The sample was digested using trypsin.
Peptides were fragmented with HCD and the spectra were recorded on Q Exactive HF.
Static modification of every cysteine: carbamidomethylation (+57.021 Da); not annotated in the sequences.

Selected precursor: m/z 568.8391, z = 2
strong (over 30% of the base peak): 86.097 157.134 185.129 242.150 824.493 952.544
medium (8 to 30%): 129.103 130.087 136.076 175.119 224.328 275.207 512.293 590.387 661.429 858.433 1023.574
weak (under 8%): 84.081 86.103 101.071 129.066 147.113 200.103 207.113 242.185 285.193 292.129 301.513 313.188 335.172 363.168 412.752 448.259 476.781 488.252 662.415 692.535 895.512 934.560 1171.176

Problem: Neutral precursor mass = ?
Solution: Evaluating 2 × (m/z − 1.00728) gives 1135.664 Da.

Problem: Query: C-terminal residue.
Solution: K, lysine.

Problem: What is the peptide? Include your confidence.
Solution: LAGAYATTLKK
Posterior probability: 99%

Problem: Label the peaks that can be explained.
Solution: 84.08: immonium K-NH3, 86.10: immonium L/I, 101.07: int. AG-CO, 129.07: int. AG, 129.10: y1-H2O, 130.09: y1-NH3, 136.08: immonium Y, 147.11: y1, 157.13: a2, 185.13: b2, 200.10: int. AGA, 242.15: b3, 242.19: int. LK, 275.21: y2, 285.19: a4, 292.13: int. GAY, 313.19: b4, 363.17: int. AGAY, 412.75: y7^2, 448.26: y8^2, 476.78: y9^2, 512.29: y10^2, 590.39: y5, 661.43: y6, 824.49: y7, 895.51: y8, 952.54: y9, 1023.57: y10

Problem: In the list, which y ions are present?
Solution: y1, y2, y5, y6, y7, y8, y9 and y10.

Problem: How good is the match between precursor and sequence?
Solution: The calculated m/z comes out at 568.8373, for an error of +3.1 ppm.

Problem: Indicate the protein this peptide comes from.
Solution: Mannose-1-phosphate guanyltransferase (OGH68_05600, A0ABY6IHB4), residues 144 to 154.